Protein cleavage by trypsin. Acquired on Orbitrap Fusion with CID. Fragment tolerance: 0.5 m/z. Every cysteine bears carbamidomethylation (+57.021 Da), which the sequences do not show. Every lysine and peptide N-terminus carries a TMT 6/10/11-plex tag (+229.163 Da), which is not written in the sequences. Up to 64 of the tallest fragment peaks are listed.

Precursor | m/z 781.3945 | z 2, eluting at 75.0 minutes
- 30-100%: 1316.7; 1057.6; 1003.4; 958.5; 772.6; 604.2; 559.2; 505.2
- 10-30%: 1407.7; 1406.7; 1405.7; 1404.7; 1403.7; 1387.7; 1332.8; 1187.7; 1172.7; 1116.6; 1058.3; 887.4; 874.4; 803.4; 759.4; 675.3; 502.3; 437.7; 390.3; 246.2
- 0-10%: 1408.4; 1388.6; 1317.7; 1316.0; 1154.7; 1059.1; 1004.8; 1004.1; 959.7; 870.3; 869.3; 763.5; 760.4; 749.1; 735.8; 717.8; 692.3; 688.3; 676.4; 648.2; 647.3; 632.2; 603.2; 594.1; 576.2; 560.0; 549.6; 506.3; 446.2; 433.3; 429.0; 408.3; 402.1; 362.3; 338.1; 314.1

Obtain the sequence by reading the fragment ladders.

The neutral mass is 1560.774 Da for the 2+ precursor at m/z 781.3945.

y ions, from the C-terminus, starting at water plus a proton (19.018):
y2 246.2: +227.2 = a gap (could be A + R, or L/I + N, or Q + V, in either order)
y4 446.2: +200.0 = a gap (could be A + E, or L/I + S, or T + V, in either order)
y5 559.2: +113.0 = L/I
y6 688.3: +129.1 = E
y7 759.4: +71.1 = A
y8 887.4: +128.0 = Q
y9 958.5: +71.1 = A
y10 1057.6: +99.1 = V
y11 1172.7: +115.1 = D
Step from the final y ion to the whole peptide (MH+): 389.1 = C(+57.02) with the terminal +229.16

b series | from N-terminus | start H+ (1.007):
b1 390.3: +389.3 = C(+57.02) with the terminal +229.16
b2 505.2: +114.9 = D
b3 604.2: +99.0 = V
b4 675.3: +71.1 = A
b5 803.4: +128.1 = Q
b6 874.4: +71.0 = A
b7 1003.4: +129.0 = E
b8 1116.6: +113.2 = L/I
b9 1187.7: +71.1 = A
b10 1316.7: +129.0 = E
b11 1387.7: +71.0 = A
From: last b ion; to: whole peptide (MH+ - H2O); difference: 156.1 = R

The assignment is CDVAQAELAEAR, and calculation gives its mass as 1560.777 Da. The ladders do not distinguish L from I.

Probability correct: 99%
Labelled peaks:
246.2  y2
362.3  a1
390.3  b1
446.2  y4
505.2  b2
506.3  b2 13C
559.2  y5
560.0  y5 13C
576.2  a3
604.2  b3
647.3  a4
675.3  b4
676.4  b4 13C
688.3  y6
759.4  y7
760.4  y7 13C
772.6  precursor-H2O++
803.4  b5
869.3  y8-H2O
870.3  y8-NH3
874.4  b6
887.4  y8
958.5  y9
959.7  y9 13C
1003.4  b7
1057.6  y10
1116.6  b8
1154.7  y11-H2O
1172.7  y11
1187.7  b9
1316.7  b10
1317.7  b10 13C
1387.7  b11
1388.6  b11 13C